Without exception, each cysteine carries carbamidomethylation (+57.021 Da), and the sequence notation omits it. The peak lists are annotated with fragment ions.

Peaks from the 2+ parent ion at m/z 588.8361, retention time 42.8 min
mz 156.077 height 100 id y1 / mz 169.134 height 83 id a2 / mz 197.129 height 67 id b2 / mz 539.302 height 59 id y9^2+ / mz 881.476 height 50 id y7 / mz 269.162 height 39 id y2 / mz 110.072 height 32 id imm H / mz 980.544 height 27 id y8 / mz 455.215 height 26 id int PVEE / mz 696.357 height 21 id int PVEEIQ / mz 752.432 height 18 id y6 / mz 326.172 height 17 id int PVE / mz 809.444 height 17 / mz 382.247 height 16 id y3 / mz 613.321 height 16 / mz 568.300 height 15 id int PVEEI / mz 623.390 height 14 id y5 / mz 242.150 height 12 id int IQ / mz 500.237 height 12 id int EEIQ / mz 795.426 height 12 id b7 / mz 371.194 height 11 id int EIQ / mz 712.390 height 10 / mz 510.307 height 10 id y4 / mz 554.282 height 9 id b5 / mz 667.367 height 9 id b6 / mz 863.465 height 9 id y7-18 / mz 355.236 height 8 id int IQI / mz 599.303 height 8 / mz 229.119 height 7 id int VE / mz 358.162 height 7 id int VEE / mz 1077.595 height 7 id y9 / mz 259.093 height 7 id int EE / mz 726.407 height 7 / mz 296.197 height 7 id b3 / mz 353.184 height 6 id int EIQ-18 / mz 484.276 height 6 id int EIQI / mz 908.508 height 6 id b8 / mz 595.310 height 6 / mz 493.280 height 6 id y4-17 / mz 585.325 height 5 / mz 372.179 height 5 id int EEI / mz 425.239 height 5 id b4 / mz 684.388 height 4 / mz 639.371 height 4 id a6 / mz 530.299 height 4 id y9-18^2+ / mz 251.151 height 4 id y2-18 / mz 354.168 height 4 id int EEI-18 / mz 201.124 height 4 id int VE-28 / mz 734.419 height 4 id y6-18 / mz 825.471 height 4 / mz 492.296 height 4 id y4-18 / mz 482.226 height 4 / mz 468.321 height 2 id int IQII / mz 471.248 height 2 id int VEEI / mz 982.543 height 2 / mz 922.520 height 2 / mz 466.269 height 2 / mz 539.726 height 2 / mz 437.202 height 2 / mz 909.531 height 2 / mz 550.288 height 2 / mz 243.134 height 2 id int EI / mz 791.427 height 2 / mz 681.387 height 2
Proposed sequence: VPVEEIQIIH - 99%
Mods: none; Formula: C54H89N13O16; Explained intensity: 89%; Backbone bonds with an ion: 9 of 9; Protein match: Protein DDI1 homolog 1 (DDI1, Q8WTU0); Organism: Homo sapiens; Measured neutral mass: 1175.658 Da; Residues whose order the peaks leave open: none

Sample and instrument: The sample was prepared from Homo sapiens. Fragmentation was done with HCD.